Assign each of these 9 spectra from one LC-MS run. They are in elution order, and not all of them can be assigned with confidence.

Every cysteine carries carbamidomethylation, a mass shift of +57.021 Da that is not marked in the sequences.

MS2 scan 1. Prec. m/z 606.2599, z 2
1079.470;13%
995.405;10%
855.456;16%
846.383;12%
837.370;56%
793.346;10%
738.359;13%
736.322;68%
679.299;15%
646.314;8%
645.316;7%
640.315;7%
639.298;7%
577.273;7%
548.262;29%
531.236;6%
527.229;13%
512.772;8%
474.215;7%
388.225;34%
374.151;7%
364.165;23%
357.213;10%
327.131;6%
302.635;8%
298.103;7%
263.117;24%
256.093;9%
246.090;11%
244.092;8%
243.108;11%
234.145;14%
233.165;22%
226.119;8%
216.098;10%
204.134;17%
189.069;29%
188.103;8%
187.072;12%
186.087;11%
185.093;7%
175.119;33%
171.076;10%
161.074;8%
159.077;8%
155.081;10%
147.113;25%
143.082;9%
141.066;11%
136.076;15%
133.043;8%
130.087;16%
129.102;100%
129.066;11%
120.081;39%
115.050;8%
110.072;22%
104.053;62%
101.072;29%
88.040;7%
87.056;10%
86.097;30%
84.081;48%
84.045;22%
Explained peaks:
- y1, 175.119
- y4, 577.273
- y6, 793.346
- y8, 995.405
- b2, 216.098
- a1, 87.056
- a2, 188.103
- E-H2O immonium, 84.045
- D immonium, 88.040
Ranked matches: {"NTSDSEEWSR with an M+1 precursor": "35%"}

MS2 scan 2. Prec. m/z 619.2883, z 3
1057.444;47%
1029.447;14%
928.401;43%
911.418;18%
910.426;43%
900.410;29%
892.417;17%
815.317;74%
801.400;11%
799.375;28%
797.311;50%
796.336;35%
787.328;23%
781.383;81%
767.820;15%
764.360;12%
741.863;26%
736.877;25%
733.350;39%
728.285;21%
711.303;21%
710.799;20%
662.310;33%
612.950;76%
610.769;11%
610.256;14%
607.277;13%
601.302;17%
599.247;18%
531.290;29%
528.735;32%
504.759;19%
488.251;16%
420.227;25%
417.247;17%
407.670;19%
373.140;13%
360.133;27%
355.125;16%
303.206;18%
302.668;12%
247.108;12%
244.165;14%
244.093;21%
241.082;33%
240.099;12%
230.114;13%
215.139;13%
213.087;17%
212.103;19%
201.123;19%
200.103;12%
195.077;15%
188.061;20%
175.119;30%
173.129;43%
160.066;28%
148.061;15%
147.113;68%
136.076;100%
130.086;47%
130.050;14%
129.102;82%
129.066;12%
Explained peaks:
- y1, 147.113
- y3, 303.206
- y4, 417.247
- y5, 531.290
- y7, 781.383
- y8, 910.426
- y13++, 741.863
- y14++, 799.375
- b3, 373.140
- y1-H2O, 129.102
- y1-NH3, 130.086
- y6-NH3, 601.302
- y7-NH3, 764.360
- y8-H2O, 892.417
- y13-NH3++, 733.350
- b2-H2O, 240.099
- b2-NH3, 241.082
- b3-H2O, 355.125
- b5-NH3, 599.247
- b6-NH3, 728.285
- b7-NH3, 815.317
- b7-H2O++, 407.670
- b8-NH3, 928.401
- b9-NH3, 1057.444
- b9-H2O++, 528.735
- b10-H2O++, 610.256
- b12-H2O++, 710.799
- b12-NH3++, 711.303
- b13-H2O++, 767.820
- b14-H2O++, 796.336
- a2, 230.114
- precursor-H2O+++, 612.950
- int. SL-CO, 173.129
- int. SL, 201.123
- Y immonium, 136.076
Ranked matches: {"QEDSRESLEYSNNGVK with an M+1 precursor": "99%"}

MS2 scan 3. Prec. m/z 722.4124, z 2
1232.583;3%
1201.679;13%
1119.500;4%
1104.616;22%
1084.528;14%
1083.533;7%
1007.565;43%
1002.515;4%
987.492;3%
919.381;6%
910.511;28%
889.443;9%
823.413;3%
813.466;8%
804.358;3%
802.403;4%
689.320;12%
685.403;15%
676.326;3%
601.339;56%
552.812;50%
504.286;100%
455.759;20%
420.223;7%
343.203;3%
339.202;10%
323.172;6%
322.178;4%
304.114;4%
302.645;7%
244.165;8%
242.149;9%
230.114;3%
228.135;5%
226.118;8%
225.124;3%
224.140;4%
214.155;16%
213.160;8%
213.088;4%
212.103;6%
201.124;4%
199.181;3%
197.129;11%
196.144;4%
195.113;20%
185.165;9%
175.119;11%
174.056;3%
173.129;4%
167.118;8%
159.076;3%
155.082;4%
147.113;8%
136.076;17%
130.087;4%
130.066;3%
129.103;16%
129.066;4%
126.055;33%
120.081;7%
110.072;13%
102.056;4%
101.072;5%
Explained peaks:
- y1, 175.119
- y7, 685.403
- y7++, 343.203
- y9, 813.466
- y10, 910.511
- y10++, 455.759
- y11, 1007.565
- y11++, 504.286
- y12, 1104.616
- y12++, 552.812
- y13, 1201.679
- y13++, 601.339
- b2, 242.149
- b3, 339.202
- b2-H2O, 224.140
- b2-NH3, 225.124
- b3-NH3, 322.178
- a1, 101.072
- a2, 214.155
- int. GA, 129.066
- int. PG, 155.082
- int. TG, 159.076
- int. PP-CO, 167.118
- int. PP, 195.113
- int. ATG-H2O, 212.103
- int. PGA, 226.118
- int. ATG, 230.114
- int. PPGA, 323.172
- int. PPPGA, 420.223
Ranked matches: {"QLPPPPGAPIAATGR with an M+1 precursor": "99%"}

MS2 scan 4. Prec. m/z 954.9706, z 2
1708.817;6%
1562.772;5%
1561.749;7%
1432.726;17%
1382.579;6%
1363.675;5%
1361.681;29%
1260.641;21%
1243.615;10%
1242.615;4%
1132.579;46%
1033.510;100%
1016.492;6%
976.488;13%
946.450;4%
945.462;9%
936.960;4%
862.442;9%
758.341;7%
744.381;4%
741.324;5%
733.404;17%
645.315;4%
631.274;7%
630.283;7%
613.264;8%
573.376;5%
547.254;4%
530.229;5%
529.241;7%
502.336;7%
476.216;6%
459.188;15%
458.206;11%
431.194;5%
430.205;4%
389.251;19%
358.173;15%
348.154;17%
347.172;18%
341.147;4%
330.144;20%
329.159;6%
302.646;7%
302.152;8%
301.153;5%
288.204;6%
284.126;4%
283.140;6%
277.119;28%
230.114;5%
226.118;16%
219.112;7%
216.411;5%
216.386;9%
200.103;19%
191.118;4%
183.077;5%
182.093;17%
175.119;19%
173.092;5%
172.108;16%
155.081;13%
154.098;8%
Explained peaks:
- y1, 175.119
- y2, 288.204
- y3, 389.251
- y4, 502.336
- y5, 573.376
- y6, 733.404
- y7, 862.442
- y8, 976.488
- y9, 1033.510
- y10, 1132.579
- y11, 1260.641
- y12, 1361.681
- y13, 1432.726
- y14, 1561.749
- y15, 1708.817
- b2, 200.103
- b3, 347.172
- b4, 476.216
- b5, 547.254
- y9-NH3, 1016.492
- y11-H2O, 1242.615
- y11-NH3, 1243.615
- b2-H2O, 182.093
- b2-NH3, 183.077
- b3-H2O, 329.159
- b3-NH3, 330.144
- b4-H2O, 458.206
- b4-NH3, 459.188
- b5-H2O, 529.241
- b5-NH3, 530.229
- b6-H2O, 630.283
- b6-NH3, 631.274
- b7-H2O, 758.341
- a2, 172.108
- precursor-H2O++, 945.462
- int. AT-H2O, 155.081
- int. AT, 173.092
- int. AF-CO, 191.118
- int. AF, 219.112
- int. TQ, 230.114
- int. FE, 277.119
- int. ATQ-H2O, 283.140
- int. ATQ, 301.153
- int. AFE, 348.154
Ranked matches: {"QAFEATQVGNECALTIR with an M+1 precursor": "99%"}

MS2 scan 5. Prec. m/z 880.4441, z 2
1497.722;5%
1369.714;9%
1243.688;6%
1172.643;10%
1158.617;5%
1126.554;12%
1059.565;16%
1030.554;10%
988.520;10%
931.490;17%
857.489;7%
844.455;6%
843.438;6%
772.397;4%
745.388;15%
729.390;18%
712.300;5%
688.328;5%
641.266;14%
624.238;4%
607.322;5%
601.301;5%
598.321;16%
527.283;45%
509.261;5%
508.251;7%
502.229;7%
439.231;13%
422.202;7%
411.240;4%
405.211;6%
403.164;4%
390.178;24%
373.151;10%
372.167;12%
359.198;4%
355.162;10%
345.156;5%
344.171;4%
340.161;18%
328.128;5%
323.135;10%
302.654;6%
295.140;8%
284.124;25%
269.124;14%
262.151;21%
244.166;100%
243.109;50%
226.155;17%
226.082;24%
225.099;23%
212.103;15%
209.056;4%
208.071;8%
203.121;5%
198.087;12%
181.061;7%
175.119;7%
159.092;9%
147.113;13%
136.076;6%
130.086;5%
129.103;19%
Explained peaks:
- y1, 147.113
- y2, 244.166
- y5, 527.283
- y6, 598.321
- y7, 745.388
- y8, 844.455
- y9, 931.490
- y10, 1030.554
- y12, 1158.617
- y14, 1369.714
- b2, 243.109
- b3, 390.178
- y1-H2O, 129.103
- y1-NH3, 130.086
- y2-H2O, 226.155
- b2-H2O, 225.099
- b2-NH3, 226.082
- b3-H2O, 372.167
- b3-NH3, 373.151
- b6-NH3, 641.266
- b7-NH3, 712.300
- b15-H2O, 1497.722
- int. PN, 212.103
- int. PNG, 269.124
- int. PAD, 284.124
- int. PNGA, 340.161
- int. APAD, 355.162
- int. SVFA, 405.211
- int. PNGAV, 439.231
Ranked matches: {"QNFPNGAVSVFAPADPK with an M+1 precursor": "99%"}

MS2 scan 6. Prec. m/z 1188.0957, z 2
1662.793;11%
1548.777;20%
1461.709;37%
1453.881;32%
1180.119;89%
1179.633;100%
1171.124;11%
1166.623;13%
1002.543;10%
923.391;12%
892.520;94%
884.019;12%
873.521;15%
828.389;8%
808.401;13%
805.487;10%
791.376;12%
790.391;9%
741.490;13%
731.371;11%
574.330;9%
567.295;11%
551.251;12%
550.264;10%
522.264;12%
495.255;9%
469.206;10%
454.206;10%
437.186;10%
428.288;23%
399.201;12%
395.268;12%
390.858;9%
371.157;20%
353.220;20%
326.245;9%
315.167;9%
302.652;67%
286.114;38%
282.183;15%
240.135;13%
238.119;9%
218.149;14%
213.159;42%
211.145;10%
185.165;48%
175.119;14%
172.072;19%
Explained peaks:
- y5, 495.255
- y8, 808.401
- y14, 1461.709
- y14++, 731.371
- y15, 1548.777
- b2, 172.072
- b3, 286.114
- b4, 399.201
- y8-H2O, 790.391
- y8-NH3, 791.376
- b5-NH3, 469.206
- b6-H2O, 567.295
Ranked matches: {"NGNISVQISPPNTMIQANGGFSK with an M+1 precursor": "90%"}

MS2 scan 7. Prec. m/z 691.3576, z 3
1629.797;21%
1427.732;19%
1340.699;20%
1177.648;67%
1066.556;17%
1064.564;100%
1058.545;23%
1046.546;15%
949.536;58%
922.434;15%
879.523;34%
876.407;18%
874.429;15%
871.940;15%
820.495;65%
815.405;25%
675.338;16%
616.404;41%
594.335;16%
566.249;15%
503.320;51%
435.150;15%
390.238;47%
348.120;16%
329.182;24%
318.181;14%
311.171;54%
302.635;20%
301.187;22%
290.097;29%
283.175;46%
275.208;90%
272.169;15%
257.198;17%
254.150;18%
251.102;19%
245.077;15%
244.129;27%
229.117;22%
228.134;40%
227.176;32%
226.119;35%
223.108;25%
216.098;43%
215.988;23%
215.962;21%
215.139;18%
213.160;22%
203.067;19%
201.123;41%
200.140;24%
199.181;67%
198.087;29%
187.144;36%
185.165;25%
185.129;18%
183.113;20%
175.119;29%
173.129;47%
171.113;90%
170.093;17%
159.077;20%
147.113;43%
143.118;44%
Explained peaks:
- y1, 147.113
- y2, 275.208
- y3, 390.238
- y4, 503.320
- y5, 616.404
- y7, 820.495
- y8, 949.536
- y9, 1064.564
- y10, 1177.648
- y11, 1340.699
- y12, 1427.732
- y14, 1629.797
- y14++, 815.405
- y15++, 871.940
- b2, 171.113
- b3, 228.134
- b4, 329.182
- y2-H2O, 257.198
- y9-H2O, 1046.546
- b4-H2O, 311.171
- b9-H2O, 876.407
- a2, 143.118
- a3, 200.140
- a4, 301.187
- int. GT, 159.077
- int. LS-CO, 173.129
- int. LS-H2O, 183.113
- int. TL-CO, 187.144
- int. GGT-H2O, 198.087
- int. LL-CO, 199.181
- int. LS, 201.123
- int. SD, 203.067
- int. TL, 215.139
- int. GGT, 216.098
- int. SY-CO, 223.108
- int. LL, 227.176
- int. LD, 229.117
- int. DK, 244.129
- int. DE, 245.077
- int. SY, 251.102
- int. SDS, 290.097
- int. GFL, 318.181
Ranked matches: {"LGGTLSDSYLDEGFLLDKK with an M+1 precursor": "99%"}

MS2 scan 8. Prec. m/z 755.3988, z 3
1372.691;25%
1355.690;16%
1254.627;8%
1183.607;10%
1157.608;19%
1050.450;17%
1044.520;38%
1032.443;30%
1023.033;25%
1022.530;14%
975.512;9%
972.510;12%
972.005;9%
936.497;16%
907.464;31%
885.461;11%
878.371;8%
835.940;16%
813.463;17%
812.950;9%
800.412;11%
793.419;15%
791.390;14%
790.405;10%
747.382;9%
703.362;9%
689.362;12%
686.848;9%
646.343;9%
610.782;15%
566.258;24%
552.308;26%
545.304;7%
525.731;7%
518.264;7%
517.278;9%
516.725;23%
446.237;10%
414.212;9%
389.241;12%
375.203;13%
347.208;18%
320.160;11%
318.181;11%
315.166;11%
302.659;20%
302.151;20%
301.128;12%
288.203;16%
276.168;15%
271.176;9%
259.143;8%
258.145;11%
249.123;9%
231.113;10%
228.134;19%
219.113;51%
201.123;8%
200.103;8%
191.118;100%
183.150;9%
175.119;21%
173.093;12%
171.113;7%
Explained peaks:
- y1, 175.119
- y2, 288.203
- y4, 545.304
- y5, 646.343
- y6, 793.419
- y7, 907.464
- y8, 1044.520
- y9, 1157.608
- y11, 1372.691
- y11++, 686.848
- y14++, 800.412
- y15++, 835.940
- y16++, 885.461
- b2, 276.168
- b3, 347.208
- y2-NH3, 271.176
- y5-NH3++, 315.166
- y11-NH3, 1355.690
- b2-NH3, 259.143
- int. AGA, 200.103
- int. VAG, 228.134
- int. AVS, 258.145
- int. AFV, 318.181
- int. FVAG, 375.203
Ranked matches: {"FKAFVAGAVSQLHNFTQELR with an M+1 precursor": "90%"}

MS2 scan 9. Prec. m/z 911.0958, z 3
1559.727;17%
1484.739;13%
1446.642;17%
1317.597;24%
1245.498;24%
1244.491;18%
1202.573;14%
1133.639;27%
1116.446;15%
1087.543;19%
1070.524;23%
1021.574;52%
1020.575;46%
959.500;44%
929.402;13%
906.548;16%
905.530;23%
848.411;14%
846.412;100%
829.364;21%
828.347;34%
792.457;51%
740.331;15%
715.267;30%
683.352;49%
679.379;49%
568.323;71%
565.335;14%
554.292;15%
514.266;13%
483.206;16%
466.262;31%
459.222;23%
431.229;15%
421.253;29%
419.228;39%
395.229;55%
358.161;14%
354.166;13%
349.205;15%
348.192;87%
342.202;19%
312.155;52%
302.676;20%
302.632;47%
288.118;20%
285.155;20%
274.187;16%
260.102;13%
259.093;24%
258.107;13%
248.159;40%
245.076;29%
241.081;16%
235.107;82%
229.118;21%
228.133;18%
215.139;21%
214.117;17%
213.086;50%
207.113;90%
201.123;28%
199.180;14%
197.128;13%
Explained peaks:
- y2, 274.187
- y3, 421.253
- y4, 568.323
- y5, 683.352
- y6, 846.412
- y7, 959.500
- y8, 1087.543
- y9, 1202.573
- y10, 1317.597
- y11, 1446.642
- y12, 1559.727
- b2, 235.107
- b3, 348.192
- b4, 419.228
- y8-NH3, 1070.524
- a2, 207.113
- int. PDV, 312.155
- int. LED, 358.161
- int. PDVF, 459.222
Ranked matches: {"SFLAYPDVFMLEDDQLYDFFVR with an M+1 precursor": "99%"}

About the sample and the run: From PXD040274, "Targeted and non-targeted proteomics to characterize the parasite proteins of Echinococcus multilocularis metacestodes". Source species: Echinococcus multilocularis. Sample details: material: metacestode vesicle tissue; method: nanoLC C18, Q Exactive, data-dependent label-free. The protein sample was treated with trypsin for digestion. Fragment ions were generated by HCD.